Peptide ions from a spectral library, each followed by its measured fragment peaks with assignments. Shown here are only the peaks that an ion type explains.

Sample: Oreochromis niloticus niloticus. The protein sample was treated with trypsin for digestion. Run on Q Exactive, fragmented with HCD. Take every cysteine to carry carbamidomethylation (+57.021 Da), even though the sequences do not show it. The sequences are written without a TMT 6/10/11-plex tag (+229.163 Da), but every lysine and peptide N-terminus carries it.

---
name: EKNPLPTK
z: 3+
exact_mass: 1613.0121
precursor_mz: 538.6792
MZ: [102.055, 230.171, 287.692, 331.218, 358.739, 359.214, 376.276, 407.247, 415.761, 464.288, 477.325, 520.830, 532.673, 533.004, 556.366, 574.378, 628.413, 687.461, 716.472, 784.515, 830.516, 1012.657, 1040.653]
abundance: [21, 358, 57, 42, 69, 69, 234, 23, 626, 329, 110, 482, 25, 86, 26, 1000, 42, 37, 19, 95, 84, 32, 37]
assignment: ["imm(E)", "cleaved tag", "y3^2", "a1", "b2^2", "b1", "y1", "b3-NH3^2", "b3^2", "b4^2", "y2", "b5^2", "parent-H2O^3", "parent-NH3^3", "y3-H2O", "y3", "y7^2", "y4", "b2", "y5", "b3", "a5", "b5"]
Confidence in the match: secure